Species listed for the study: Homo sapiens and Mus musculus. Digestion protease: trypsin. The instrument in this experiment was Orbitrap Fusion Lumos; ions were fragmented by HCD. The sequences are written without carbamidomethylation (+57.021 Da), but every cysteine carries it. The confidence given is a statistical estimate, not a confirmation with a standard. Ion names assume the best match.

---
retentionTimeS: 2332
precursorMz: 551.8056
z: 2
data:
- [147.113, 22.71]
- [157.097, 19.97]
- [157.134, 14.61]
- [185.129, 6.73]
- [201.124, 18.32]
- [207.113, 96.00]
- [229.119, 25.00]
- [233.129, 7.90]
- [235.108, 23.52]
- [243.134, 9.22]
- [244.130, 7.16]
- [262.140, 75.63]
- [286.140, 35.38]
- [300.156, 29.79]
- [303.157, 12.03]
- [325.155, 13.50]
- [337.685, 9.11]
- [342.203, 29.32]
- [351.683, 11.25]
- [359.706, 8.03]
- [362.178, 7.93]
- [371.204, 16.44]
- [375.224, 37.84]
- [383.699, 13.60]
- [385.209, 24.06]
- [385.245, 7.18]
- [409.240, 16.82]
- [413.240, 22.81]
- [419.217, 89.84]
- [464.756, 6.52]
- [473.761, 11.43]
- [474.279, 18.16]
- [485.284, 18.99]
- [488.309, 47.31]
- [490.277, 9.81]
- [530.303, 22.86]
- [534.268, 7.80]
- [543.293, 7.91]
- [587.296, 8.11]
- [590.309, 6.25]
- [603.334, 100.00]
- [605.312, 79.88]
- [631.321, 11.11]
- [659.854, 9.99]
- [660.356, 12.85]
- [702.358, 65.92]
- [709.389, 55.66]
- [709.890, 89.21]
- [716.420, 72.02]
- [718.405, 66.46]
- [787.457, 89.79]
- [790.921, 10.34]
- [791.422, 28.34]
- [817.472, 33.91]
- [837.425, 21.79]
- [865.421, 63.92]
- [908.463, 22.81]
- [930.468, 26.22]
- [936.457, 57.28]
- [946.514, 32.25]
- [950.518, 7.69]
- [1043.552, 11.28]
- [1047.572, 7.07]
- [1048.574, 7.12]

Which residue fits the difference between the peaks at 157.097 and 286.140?
gap=129.043; residue=glutamate (E); residue mass=129.043

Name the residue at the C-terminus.
It is lysine (K).

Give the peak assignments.
y1 = 147.113, b1 = 157.097, b2 = 286.140, EVL internal = 342.203, y6(2+) = 359.706, b3 = 385.209, y7(2+) = 409.240, y8-H2O(2+) = 464.756, y8(2+) = 473.761, y4 = 474.279, precursor-NH3(2+) = 543.293, y6 = 718.405, y7 = 817.472, y8 = 946.514

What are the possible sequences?
[+43.0058]-IEVLMNGRK (confidence 0.85)

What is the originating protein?
Sorting nexin-24 (SNX24, Q9Y343, Homo sapiens), residues 24 to 32 (shared; other genes: 1).